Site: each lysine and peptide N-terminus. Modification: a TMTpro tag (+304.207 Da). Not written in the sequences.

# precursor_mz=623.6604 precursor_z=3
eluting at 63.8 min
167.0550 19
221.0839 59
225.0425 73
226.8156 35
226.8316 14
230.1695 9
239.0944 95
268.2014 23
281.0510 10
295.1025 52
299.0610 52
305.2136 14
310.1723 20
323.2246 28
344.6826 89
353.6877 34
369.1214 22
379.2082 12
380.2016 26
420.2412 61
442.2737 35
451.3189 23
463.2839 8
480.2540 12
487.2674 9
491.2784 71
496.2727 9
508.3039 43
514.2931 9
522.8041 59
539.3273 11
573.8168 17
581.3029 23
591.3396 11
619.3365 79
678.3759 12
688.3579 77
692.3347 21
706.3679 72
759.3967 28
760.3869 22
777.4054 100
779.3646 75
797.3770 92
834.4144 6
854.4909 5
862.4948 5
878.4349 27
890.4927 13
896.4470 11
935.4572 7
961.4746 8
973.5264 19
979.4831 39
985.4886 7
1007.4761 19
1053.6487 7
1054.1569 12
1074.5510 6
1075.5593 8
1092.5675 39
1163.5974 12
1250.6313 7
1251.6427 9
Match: unidentified
Precursor neutral mass: 1867.959 Da

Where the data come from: Digested with trypsin. Instrument: Orbitrap Fusion Lumos.